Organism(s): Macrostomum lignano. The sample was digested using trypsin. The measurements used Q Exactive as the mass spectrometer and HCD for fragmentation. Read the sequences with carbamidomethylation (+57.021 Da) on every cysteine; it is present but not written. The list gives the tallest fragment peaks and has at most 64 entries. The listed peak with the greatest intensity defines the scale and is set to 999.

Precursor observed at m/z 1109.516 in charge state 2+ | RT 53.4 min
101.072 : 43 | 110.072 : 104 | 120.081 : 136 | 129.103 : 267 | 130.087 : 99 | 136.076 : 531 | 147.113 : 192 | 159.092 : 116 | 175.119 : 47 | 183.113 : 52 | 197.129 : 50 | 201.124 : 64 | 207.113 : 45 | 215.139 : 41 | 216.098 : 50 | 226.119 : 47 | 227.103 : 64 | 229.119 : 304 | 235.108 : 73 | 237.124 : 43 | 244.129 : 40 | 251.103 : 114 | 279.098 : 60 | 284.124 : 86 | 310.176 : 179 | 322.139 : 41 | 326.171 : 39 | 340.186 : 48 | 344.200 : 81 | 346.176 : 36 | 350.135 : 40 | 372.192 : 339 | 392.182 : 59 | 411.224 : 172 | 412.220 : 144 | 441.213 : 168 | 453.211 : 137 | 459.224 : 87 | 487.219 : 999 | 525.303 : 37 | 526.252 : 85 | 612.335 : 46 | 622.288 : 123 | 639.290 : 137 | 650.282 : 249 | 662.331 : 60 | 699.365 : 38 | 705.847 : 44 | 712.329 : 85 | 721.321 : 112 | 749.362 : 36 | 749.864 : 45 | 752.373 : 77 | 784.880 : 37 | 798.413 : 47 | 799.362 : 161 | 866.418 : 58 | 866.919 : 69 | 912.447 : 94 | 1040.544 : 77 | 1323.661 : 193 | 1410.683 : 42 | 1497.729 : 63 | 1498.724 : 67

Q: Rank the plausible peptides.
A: [Gln->pyro-Glu]-QFLDYASSPADKLSWDTYK, near certain, 99%

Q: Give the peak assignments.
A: 101.072 (immonium Q), 120.081 (immonium F), 129.103 (y1-H2O), 130.087 (y1-NH3), 136.076 (immonium Y), 147.113 (y1), 159.092 (immonium W), 183.113 (internal LS-H2O), 201.124 (internal LS), 207.113 (internal YA-CO), 229.119 (internal LD), 235.108 (internal YA), 244.129 (internal DK), 251.103 (internal DY-CO), 279.098 (internal DY), 284.124 (internal PAD), 310.176 (y2), 322.139 (internal YAS), 344.200 (a3), 350.135 (internal DYA), 372.192 (b3), 392.182 (internal LDY), 411.224 (y3), 412.220 (internal PADK), 459.224 (a4), 487.219 (b4), 525.303 (internal PADKL), 526.252 (y4), 612.335 (internal PADKLS), 622.288 (a5), 650.282 (b5), 662.331 (y11 2+), 705.847 (y12 2+), 712.329 (y5), 721.321 (b6), 749.362 (y13 2+), 749.864 (y13 2+ 13C), 784.880 (y14 2+), 799.362 (y6), 866.418 (y15 2+), 866.919 (y15 2+ 13C), 912.447 (y7), 1040.544 (y8), 1323.661 (y11), 1410.683 (y12), 1497.729 (y13), 1498.724 (y13 13C)

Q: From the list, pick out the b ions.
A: b3, b4, b5 and b6.